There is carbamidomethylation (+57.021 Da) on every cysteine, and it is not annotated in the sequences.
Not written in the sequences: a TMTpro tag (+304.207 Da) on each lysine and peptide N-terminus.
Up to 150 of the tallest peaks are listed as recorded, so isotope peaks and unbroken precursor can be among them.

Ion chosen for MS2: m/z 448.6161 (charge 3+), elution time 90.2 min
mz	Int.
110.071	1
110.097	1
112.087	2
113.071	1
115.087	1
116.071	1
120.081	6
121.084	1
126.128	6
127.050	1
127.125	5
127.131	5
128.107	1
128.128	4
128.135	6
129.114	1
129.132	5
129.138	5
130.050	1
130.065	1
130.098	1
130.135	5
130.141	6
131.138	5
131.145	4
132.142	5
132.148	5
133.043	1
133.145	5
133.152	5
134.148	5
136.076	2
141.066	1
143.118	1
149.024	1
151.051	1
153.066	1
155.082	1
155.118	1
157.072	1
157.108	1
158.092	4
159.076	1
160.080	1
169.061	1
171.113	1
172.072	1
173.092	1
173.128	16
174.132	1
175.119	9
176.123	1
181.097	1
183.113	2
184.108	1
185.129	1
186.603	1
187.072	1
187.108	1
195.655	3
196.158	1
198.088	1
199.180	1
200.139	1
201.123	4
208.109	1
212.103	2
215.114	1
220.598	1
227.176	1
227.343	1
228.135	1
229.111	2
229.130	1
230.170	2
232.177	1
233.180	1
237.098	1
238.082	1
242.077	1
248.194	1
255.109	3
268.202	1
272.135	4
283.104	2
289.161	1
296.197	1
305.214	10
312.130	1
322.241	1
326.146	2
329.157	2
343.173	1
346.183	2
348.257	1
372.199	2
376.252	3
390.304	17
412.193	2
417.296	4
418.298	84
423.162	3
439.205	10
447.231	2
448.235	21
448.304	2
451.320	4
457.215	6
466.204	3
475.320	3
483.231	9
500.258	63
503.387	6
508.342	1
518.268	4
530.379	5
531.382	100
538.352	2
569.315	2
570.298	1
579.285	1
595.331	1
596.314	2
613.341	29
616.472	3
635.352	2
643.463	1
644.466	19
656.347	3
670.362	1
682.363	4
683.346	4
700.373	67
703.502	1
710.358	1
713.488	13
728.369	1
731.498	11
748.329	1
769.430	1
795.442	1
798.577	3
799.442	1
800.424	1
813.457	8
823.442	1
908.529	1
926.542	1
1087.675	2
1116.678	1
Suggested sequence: ILISLAT(-h2o)GNR, probability 90%
Modifications: dehydration on T7 | Share of listed intensity explained: 80% | Backbone bonds with an ion: 9 of 9 | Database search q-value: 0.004 | Neutral mass: 1342.826 Da
Annotated peaks: {"112.087": "imm R-NH3", "113.071": "int(T(-h2o)G-CO)", "126.128": "reporter ion", "127.125": "reporter ion", "127.131": "reporter ion", "128.128": "reporter ion", "128.135": "reporter ion", "129.114": "imm R", "129.132": "reporter ion", "129.138": "reporter ion", "130.135": "reporter ion", "130.141": "reporter ion", "131.138": "reporter ion", "131.145": "reporter ion", "132.142": "reporter ion", "132.148": "reporter ion", "133.145": "reporter ion", "133.152": "reporter ion", "134.148": "reporter ion", "141.066": "int(T(-h2o)G)", "155.082": "int(AT(-h2o))", "157.108": "y1-H2O", "158.092": "y1-NH3", "172.072": "int(GN)", "173.128": "int(IS-CO)", "174.132": "int(IS-CO) iso1", "175.119": "y1", "176.123": "y1 iso1", "183.113": "int(IS-H2O)", "185.129": "int(LA)", "199.180": "int(LI-CO)", "201.123": "int(IS)", "212.103": "int(AT(-h2o)G)", "215.114": "y4^2+", "227.176": "int(LI)", "237.098": "int(T(-h2o)GN-H2O)", "255.109": "int(T(-h2o)GN)", "272.135": "y2-NH3", "289.161": "y2", "305.214": "tag ion", "326.146": "int(AT(-h2o)GN)", "329.157": "y3-NH3", "346.183": "y3", "390.304": "a1", "412.193": "y4-NH3", "418.298": "b1", "483.231": "y5-NH3", "500.258": "y5", "503.387": "a2", "531.382": "b2", "595.331": "y6-H2O", "596.314": "y6-NH3", "613.341": "y6", "616.472": "a3", "644.466": "b3", "682.363": "y7-H2O", "683.346": "y7-NH3", "700.373": "y7", "703.502": "a4", "713.488": "b4-H2O", "731.498": "b4", "795.442": "y8-H2O", "813.457": "y8", "908.529": "y9-H2O", "926.542": "y9"}

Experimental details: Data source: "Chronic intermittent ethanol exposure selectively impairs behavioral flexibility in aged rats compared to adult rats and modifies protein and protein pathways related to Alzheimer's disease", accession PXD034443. Sample organism: Rattus norvegicus. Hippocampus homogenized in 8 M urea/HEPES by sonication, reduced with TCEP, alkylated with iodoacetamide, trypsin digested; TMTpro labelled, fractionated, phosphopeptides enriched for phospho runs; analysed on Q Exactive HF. Experimental condition: material: hippocampus; time: young adult (8 weeks old at start); tmt mix: ethanol gavage and water gavage rats; fraction: 6. The peptides result from digestion with trypsin. Spectra were acquired on Q Exactive HF.